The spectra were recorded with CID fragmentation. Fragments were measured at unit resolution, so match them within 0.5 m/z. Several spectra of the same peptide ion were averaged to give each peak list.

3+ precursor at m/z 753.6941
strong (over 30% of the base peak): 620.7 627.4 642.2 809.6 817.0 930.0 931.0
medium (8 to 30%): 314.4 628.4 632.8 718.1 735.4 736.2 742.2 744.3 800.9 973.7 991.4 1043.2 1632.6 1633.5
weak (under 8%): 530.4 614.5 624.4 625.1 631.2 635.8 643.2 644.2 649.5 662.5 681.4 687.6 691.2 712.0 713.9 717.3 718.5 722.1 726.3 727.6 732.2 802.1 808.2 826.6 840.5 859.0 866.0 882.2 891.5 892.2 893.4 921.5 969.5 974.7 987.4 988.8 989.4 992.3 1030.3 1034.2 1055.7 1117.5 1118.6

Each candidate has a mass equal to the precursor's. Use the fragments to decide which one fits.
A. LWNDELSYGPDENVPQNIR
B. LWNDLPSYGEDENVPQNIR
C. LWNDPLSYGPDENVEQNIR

B, that is, LWNDLPSYGEDENVPQNIR.

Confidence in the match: 99%
Peaks accounted for: 314.4: y5^2, 530.4: y4, 627.4: y5, 628.4: y5 M+1, 635.8: y11^2, 642.2: b5, 643.2: b5 M+1, 717.3: y12^2, 726.3: y6, 809.6: y14^2, 817.0: b14^2, 840.5: y7, 969.5: y8, 989.4: b8, 1043.2: b18^2, 1632.6: b14, 1633.5: b14 M+1